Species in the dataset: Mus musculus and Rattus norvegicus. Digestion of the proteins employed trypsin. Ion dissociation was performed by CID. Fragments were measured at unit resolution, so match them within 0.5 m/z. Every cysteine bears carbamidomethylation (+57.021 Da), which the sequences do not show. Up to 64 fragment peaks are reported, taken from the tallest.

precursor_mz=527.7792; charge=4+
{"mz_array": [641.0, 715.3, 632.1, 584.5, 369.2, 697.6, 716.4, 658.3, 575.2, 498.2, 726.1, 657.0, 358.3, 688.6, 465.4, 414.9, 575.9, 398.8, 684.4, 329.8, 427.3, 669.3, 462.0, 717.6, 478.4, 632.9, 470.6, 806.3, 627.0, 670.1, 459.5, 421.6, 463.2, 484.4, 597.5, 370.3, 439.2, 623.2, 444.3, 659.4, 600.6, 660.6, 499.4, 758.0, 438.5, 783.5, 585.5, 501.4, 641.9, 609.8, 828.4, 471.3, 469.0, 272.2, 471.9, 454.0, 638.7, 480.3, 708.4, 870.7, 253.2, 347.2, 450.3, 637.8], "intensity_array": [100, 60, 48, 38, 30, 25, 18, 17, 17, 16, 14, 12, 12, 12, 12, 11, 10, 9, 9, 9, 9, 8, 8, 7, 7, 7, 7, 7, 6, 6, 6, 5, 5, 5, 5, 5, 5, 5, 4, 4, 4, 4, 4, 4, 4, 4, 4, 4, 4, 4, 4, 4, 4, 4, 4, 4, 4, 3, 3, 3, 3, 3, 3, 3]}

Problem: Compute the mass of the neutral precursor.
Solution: By the relation M = (m/z − 1.00728) × 4, M is 2107.088 Da.

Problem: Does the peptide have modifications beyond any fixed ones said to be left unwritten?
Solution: No modifications to list.

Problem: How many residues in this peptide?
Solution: Length: 19 residues.

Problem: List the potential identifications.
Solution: IRPLNSDGSLNLLGCEPPR
ID confidence: near certain

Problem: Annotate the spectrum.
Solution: 272.2 y2 | 329.8 y5++ | 358.3 y6++ | 369.2 y3 | 370.3 y3 isotope | 398.8 b7++ | 414.9 y7++ | 427.3 b8++ | 498.2 y4 | 499.4 y4 isotope | 584.5 b11++ | 632.1 b12-H2O++ | 641.0 b12++ | 657.0 y12++ | 658.3 y5 | 659.4 y5 isotope | 688.6 b13-H2O++ | 697.6 b13++ | 715.3 y6 | 716.4 y6 isotope | 726.1 b14++ | 758.0 y14++ | 828.4 y7

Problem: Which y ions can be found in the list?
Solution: y2, y3, y4, y5, y6, y7, y12 and y14.

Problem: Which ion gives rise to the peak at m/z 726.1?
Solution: mz=726.1; ion=b14++; description=the first 14 residues (IRPLNSDGSLNLLG), charge 2+

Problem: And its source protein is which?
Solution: Serine/threonine-protein kinase MRCK beta (Cdc42bpb, Q7TT50, Mus musculus), residues 1505 to 1523; the same sequence is also encoded elsewhere (other genes: 1).

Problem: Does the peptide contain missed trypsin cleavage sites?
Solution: No missed cleavages.